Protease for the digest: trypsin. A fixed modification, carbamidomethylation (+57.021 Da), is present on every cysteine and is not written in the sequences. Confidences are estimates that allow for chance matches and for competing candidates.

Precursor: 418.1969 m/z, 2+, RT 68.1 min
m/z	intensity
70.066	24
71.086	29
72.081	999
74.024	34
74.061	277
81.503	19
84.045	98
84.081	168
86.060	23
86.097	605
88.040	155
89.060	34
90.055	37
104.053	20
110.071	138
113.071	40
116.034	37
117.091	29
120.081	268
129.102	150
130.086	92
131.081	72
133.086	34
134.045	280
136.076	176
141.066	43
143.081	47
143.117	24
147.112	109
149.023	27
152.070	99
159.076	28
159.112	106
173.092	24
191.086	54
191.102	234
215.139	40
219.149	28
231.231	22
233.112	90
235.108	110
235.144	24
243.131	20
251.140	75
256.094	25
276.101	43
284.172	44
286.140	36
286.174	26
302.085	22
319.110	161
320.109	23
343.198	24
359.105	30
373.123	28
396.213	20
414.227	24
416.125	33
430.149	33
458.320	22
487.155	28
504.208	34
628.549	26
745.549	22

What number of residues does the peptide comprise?
8 residues in total.

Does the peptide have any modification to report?
Negative.

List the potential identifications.
SMGVEVVD (0.95)

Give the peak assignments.
72.08: immonium V; 134.05: y1; 88.04: immonium D; 84.05: immonium E-H2O; 233.11: y2; 191.09: a2; 276.10: b3; 116.03: y1-H2O; 286.14: internal GVE; 504.21: b5; 104.05: immonium M

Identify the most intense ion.
mz=72.081; ion=immonium V; description=the immonium ion of valine